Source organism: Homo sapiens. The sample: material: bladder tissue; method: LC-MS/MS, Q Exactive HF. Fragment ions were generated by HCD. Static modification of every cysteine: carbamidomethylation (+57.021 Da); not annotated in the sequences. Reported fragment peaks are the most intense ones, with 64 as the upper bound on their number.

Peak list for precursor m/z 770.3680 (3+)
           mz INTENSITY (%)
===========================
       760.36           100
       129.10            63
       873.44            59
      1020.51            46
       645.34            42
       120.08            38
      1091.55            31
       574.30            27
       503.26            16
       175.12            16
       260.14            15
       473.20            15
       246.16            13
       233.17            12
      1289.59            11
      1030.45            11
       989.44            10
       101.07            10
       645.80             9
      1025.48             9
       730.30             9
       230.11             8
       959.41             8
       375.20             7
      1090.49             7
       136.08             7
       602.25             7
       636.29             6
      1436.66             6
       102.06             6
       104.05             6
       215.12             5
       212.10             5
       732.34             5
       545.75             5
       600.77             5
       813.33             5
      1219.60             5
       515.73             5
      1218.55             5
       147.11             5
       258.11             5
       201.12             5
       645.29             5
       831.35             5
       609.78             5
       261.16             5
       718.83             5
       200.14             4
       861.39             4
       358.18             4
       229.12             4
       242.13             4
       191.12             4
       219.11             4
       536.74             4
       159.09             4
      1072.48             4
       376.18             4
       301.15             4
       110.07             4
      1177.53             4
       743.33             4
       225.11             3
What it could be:
1. KMPPYDEQTQAFIDAAQEAR	near certain
Mods: none
Calculated mass: 2308.0794 Da
Explained intensity: 76%
Backbone bonds with an ion: 14 of 19
Taxon: Homo sapiens
Precursor neutral mass: 2308.082 Da
Labelled peaks:
| m/z | ion |
|---|---|
| 101.07 | imm Q |
| 102.06 | imm E |
| 104.05 | imm M |
| 120.08 | imm F |
| 136.08 | imm Y |
| 175.12 | y1 |
| 201.12 | ID-CO internal |
| 212.10 | QT-H2O internal |
| 219.11 | b4-NH3(2+) |
| 229.12 | ID internal |
| 230.11 | QT internal |
| 233.17 | FI-CO internal |
| 242.13 | b2-H2O |
| 246.16 | y2 |
| 258.11 | EQ internal |
| 260.14 | b2 |
| 261.16 | FI internal |
| 301.15 | TQA internal |
| 358.18 | y3-NH3 |
| 375.20 | y3 |
| 376.18 | FID internal |
| 473.20 | PPYD internal |
| 503.26 | y4 |
| 536.74 | b9-H2O(2+) |
| 545.75 | b9(2+) |
| 574.30 | y5 |
| 600.77 | b10-H2O(2+) |
| 602.25 | PPYDE internal |
| 609.78 | b10(2+) |
| 636.29 | b11-H2O(2+) |
| 718.83 | b12(2+) |
| 730.30 | PPYDEQ internal |
| 732.34 | b6 |
| 743.33 | y7-NH3 |
| 760.36 | y7 |
| 861.39 | b7 |
| 873.44 | y8 |
| 989.44 | b8 |
| 1020.51 | y9 |
| 1025.48 | y18(2+) |
| 1072.48 | b9-H2O |
| 1090.49 | b9 |
| 1091.55 | y10 |
| 1218.55 | b10 |
| 1219.60 | y11 |
| 1289.59 | b11 |
| 1436.66 | b12 |